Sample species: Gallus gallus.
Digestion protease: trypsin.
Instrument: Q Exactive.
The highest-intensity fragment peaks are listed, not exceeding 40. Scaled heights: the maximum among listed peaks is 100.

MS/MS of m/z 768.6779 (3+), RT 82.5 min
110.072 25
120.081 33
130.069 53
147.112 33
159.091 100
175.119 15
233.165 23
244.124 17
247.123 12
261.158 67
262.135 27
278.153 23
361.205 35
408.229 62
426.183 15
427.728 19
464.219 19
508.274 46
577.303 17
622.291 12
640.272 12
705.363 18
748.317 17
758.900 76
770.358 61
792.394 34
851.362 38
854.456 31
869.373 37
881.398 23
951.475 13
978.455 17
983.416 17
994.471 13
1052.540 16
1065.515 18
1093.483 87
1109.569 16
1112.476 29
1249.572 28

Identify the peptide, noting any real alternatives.
HTQEGSQTWGVN(+0.98)GESGALADMK
How sure: confident

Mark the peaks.
147.112 (y1); 278.153 (y2); 464.219 (y4); 577.303 (y5); 705.363 (y7); 792.394 (y8); 978.455 (y10); 1093.483 (y11); 1249.572 (y13); 640.272 (b6); 869.373 (b8); 1112.476 (b10); 851.362 (b8-H2O); 426.183 (b8-H2O 2+); 748.317 (b14-NH3 2+); 110.072 (imm(H)); 159.091 (imm(W))

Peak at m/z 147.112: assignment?
That peak, m/z 147.112, is y1: the last residue (K), charge 1+.

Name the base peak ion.
The identity of the m/z 159.091 peak is imm(W): the immonium ion of tryptophan.

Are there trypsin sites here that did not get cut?
It has none.

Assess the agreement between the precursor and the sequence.
Calculation gives m/z 768.6781, hence an error of -0.2 ppm.